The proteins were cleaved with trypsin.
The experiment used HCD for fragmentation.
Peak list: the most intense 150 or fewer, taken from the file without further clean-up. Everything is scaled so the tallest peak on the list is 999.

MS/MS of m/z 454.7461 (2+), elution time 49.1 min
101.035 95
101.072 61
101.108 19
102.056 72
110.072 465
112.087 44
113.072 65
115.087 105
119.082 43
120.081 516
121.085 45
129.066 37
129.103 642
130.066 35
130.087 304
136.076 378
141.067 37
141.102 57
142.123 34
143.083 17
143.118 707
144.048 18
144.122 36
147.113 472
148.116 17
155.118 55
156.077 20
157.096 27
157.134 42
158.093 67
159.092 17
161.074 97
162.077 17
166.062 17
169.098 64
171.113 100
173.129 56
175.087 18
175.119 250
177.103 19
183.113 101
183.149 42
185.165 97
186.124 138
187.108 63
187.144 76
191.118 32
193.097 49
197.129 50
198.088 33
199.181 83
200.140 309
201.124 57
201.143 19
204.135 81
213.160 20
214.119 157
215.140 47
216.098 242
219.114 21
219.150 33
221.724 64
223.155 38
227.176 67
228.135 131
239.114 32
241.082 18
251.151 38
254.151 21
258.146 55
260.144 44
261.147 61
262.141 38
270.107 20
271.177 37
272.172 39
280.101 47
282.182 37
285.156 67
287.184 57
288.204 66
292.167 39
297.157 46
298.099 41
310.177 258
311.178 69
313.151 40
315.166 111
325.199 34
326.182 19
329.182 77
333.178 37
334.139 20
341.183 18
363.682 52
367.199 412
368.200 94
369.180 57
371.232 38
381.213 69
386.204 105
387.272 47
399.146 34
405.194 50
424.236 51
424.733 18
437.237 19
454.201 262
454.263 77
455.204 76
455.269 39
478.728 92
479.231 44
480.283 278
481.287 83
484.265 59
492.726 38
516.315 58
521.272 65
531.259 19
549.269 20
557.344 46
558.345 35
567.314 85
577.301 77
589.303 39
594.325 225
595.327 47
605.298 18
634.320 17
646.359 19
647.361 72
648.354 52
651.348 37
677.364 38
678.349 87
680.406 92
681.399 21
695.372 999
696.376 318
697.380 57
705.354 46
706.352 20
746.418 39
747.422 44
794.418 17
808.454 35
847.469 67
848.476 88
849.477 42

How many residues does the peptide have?
Peptide length = 8 residues.

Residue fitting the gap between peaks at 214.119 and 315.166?
The distance between the peaks is 101.047, which fits the residue mass of threonine (T), 101.048.

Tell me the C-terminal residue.
Lysine (K)

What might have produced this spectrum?
(carb)-GITNLGYK, near certain

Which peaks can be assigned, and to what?
y1	147.113
y2	310.177
y3	367.199
y4	480.283
y5	594.325
y6	695.372
y7	808.454
b1	101.035
b2	214.119
b3	315.166
y1-H2O	129.103
y1-NH3	130.087
y2-H2O	292.167
y5-NH3	577.301
y6-H2O	677.364
y6-NH3	678.349
b3-H2O	297.157
a2	186.124
internal NLG	285.156
internal ITN	329.182
internal TNLG	386.204
Imm-K	101.108
Imm-Y	136.076
y1 isotope	148.116
y2 isotope	311.178
y3 isotope	368.200
y4 isotope	481.287
y5 isotope	595.327
y6 isotope	696.376
y6 2nd isotope	697.380

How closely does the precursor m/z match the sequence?
Taking 454.7454 as the calculated m/z, the error equals +1.4 ppm.

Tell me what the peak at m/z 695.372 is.
Peak at m/z 695.372, assigned y6: the last 6 residues (TNLGYK), charge 1+.

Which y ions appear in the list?
y1, y2, y3, y4, y5, y6 and y7.

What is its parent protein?
Alpha-aminoadipic semialdehyde synthase, mitochondrial (AASS, Q9UDR5), residues 49 to 56.